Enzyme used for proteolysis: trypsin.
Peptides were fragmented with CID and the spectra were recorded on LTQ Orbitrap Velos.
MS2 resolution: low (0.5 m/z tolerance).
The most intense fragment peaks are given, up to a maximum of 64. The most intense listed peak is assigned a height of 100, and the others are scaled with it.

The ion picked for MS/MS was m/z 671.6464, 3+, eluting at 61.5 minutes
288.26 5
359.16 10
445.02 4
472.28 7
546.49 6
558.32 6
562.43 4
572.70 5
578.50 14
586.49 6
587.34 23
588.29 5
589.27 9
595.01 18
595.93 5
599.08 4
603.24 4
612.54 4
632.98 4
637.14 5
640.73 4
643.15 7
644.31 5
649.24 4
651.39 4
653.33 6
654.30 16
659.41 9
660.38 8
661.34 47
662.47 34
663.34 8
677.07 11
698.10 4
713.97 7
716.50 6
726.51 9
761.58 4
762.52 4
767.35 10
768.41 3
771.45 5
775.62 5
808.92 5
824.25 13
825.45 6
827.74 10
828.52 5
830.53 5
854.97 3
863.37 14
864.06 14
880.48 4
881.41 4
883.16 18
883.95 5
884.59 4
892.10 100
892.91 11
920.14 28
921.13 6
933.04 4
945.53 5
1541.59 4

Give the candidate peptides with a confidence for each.
VMPSFVYDEDNEDLAIR
Match confidence: 0.99

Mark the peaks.
288.26 [y2] | 359.16 [y3] | 472.28 [y4] | 587.34 [y5] | 716.50 [y6] | 830.53 [y7] | 945.53 [y8] | 595.01 [y10²⁺] | 677.07 [y11²⁺] | 726.51 [y12²⁺] | 892.10 [y15²⁺] | 661.34 [b6] | 824.25 [b7] | 649.24 [b11²⁺] | 713.97 [b12²⁺] | 1541.59 [b13] | 771.45 [b13²⁺] | 827.74 [b14²⁺] | 863.37 [b15²⁺] | 920.14 [b16²⁺] | 883.16 [y15-H2O²⁺] | 588.29 [y5 isotope] | 825.45 [b7 isotope]

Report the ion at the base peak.
m/z 892.10 is assigned as y15²⁺, that is, the last 15 residues (PSFVYDEDNEDLAIR), charge 2+.

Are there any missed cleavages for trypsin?
None.